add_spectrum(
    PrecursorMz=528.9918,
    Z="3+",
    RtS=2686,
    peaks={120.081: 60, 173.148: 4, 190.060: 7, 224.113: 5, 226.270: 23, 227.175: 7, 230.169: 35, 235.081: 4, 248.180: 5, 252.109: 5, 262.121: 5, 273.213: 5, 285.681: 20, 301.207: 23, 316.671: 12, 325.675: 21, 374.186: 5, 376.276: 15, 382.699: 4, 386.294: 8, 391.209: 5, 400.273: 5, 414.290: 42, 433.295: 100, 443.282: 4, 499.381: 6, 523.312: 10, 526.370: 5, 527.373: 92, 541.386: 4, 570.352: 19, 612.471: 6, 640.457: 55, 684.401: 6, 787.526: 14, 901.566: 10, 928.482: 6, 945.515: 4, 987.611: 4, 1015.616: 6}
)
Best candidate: (+229.16)-AILIFNNHGK(+229.16)
Confidence: high, 99%
Other possibilities: none
Modified residues: a TMT 6/10/11-plex tag on the N-terminus and a TMT 6/10/11-plex tag on K10; Chemical formula: C68[13C]8H123N17[15N]2O17; Mass error: -1.1 ppm; Intensity explained: 83%; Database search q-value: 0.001; Precursor neutral mass: 1583.954 Da; Residues whose order the peaks leave open: none
Peaks accounted for: imm F (120.081); int. NH-CO (224.113); int. IL (227.175); tag ion (230.169); int. NH (252.109); a1 (273.213); y3²⁺ (285.681); b1 (301.207); y1 (376.276); a2 (386.294); y5-NH3²⁺ (391.209); b2 (414.290); y2 (433.295); a3 (499.381); prec-NH3³⁺ (523.312); b3 (527.373); y3 (570.352); b4 (640.457); y4 (684.401); b5 (787.526); b6 (901.566); y6-NH3 (928.482); y6 (945.515); a7 (987.611); b7 (1015.616)

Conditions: The sample was taken from Homo sapiens. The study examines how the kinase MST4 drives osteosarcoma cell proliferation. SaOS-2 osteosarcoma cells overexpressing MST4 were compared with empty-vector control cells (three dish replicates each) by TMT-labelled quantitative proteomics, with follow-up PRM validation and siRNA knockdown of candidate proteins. Recorded for this sample: strain: SaOS-2; material: osteosarcoma cells; tmt mix: MST4 overexpression and empty vector control, three replicates each. Proteolysis was carried out with trypsin. Instrument used: Orbitrap Fusion. Fragmentation used: HCD.